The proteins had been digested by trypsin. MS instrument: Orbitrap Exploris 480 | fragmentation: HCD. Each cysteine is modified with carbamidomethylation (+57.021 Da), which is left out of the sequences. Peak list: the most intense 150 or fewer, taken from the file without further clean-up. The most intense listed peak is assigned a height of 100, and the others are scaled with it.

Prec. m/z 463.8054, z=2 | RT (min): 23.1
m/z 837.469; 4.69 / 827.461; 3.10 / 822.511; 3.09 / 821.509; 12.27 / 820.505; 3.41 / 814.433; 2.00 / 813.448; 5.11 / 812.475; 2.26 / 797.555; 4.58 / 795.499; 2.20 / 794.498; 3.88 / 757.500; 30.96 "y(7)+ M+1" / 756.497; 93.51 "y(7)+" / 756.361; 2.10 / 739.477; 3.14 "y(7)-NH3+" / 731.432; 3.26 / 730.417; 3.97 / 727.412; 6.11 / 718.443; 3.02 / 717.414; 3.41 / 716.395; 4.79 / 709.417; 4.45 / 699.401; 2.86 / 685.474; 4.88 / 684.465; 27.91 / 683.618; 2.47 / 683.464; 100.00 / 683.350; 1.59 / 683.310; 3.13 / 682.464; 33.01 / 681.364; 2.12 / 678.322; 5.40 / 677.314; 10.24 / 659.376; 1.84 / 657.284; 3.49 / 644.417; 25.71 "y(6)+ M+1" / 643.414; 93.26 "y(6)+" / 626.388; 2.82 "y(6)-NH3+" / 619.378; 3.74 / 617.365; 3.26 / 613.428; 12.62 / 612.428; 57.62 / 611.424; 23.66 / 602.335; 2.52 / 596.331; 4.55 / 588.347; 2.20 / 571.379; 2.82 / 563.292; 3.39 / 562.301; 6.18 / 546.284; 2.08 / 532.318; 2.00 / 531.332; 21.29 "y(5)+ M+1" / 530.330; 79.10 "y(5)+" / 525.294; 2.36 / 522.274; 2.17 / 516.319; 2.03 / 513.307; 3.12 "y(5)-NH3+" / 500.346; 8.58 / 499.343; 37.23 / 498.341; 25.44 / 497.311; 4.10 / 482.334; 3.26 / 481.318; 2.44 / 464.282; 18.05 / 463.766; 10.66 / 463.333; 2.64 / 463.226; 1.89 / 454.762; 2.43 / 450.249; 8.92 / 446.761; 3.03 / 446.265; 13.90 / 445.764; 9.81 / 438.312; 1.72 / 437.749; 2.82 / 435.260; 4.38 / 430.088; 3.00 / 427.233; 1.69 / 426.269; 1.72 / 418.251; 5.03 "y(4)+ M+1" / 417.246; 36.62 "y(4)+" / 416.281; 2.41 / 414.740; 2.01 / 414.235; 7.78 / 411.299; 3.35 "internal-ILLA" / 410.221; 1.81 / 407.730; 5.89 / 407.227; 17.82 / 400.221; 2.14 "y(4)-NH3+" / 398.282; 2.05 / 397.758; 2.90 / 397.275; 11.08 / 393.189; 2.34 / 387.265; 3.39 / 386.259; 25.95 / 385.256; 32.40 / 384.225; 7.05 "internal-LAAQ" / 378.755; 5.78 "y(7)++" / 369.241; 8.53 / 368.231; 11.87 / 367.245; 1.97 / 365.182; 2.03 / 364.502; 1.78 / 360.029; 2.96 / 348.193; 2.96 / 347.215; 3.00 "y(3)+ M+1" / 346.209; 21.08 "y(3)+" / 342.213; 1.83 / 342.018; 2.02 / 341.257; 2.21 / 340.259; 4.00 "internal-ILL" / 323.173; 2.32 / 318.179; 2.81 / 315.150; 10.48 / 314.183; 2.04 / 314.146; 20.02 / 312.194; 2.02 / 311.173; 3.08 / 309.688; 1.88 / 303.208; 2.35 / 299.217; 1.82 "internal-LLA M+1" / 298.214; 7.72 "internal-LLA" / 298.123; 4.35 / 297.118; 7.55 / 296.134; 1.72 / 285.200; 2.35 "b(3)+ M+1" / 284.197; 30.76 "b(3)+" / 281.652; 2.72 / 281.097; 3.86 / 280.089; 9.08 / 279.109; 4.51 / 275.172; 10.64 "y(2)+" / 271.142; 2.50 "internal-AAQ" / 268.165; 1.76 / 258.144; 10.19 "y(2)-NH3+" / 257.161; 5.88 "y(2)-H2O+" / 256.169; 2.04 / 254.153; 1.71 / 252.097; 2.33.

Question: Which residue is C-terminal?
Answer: K = lysine.

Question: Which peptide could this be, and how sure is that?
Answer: AVILLAAQK (99%)
Likely co-fragmented peptide: NQAILPLR (2+), giving b(3)+ 314.146, y(3)+ 385.256, b(4)+ 427.233, y(4)+ 498.341, y(5)+ 611.424, y(6)+ 682.464